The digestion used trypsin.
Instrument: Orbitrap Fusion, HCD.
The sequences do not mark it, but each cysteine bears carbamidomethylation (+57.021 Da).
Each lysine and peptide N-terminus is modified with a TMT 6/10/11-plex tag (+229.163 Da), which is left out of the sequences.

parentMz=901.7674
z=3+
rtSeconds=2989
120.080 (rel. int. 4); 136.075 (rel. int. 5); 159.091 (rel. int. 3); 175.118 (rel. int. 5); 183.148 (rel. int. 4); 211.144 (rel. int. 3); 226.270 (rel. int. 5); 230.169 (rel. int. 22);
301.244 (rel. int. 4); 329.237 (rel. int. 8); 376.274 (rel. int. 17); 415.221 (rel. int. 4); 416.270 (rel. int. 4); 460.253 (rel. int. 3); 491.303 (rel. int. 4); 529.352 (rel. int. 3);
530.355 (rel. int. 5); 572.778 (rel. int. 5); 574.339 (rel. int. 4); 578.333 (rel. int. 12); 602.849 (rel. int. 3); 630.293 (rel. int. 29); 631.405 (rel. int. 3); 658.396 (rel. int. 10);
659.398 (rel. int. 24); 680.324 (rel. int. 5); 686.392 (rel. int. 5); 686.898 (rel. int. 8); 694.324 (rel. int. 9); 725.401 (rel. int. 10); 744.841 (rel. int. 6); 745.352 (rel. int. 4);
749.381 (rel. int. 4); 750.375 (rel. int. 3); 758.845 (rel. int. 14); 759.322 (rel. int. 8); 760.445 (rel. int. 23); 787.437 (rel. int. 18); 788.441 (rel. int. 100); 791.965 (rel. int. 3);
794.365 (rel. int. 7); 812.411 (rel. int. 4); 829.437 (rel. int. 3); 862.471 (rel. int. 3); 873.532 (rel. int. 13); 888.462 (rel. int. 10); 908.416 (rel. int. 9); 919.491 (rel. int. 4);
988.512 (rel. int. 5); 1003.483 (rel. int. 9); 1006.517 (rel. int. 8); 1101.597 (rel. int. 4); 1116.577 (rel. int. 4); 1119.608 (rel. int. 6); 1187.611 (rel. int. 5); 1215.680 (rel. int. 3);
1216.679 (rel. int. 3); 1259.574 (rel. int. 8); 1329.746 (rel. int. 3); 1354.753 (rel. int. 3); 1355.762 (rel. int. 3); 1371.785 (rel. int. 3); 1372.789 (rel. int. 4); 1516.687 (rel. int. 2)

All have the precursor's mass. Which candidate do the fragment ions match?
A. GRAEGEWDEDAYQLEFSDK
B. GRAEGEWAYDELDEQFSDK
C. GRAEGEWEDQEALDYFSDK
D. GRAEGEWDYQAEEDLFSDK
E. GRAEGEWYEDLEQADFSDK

Answer: C
Matched b and y ions stand at 8 for A, 6 for B, 18 for C, 6 for D and 6 for E.

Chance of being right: 99%
What each peak is:
- immonium F, 120.080
- immonium Y, 136.075
- immonium W, 159.091
- intact tag, 230.169
- y1, 376.274
- b6++, 415.221
- y2, 491.303
- b8++, 572.778
- y3, 578.333
- b9++, 630.293
- b10++, 694.324
- y4, 725.401
- b11++, 758.845
- b12++, 794.365
- b6-NH3, 812.411
- b6, 829.437
- y5, 888.462
- b14++, 908.416
- y6, 1003.483
- y7, 1116.577
- y8, 1187.611
- b9, 1259.574
- b11, 1516.687